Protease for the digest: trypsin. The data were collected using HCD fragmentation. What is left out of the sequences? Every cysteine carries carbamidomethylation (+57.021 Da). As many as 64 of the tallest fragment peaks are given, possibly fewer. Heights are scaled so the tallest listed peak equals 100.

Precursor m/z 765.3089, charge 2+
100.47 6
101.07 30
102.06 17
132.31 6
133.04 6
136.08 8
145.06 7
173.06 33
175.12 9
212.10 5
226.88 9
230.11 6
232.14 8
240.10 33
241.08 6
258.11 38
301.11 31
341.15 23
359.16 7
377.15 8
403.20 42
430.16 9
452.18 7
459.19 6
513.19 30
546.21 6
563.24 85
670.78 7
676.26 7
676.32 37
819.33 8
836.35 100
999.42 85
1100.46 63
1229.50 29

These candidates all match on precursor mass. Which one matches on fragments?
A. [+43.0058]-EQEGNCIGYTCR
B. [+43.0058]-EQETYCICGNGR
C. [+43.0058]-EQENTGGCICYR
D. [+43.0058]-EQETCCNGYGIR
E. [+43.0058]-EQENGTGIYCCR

B, peptide [+43.0058]-EQETYCICGNGR.

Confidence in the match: high, 90%
Marked peaks: {"836.35": "y7", "999.42": "y8", "563.24": "y5", "1100.46": "y9", "403.20": "y4", "258.11": "internal QE", "676.32": "y6", "173.06": "b1", "240.10": "internal QE-18", "301.11": "b2", "101.07": "Imm-Q", "513.19": "b4-18", "1229.50": "y10", "341.15": "internal QET-18", "102.06": "Imm-E", "430.16": "b3", "175.12": "y1", "232.14": "y2", "136.08": "Imm-Y", "819.33": "y7-17", "359.16": "internal QET", "676.26": "b5-18", "145.06": "a1", "546.21": "y5-17", "230.11": "internal QE-28", "133.04": "Imm-C(cam)"}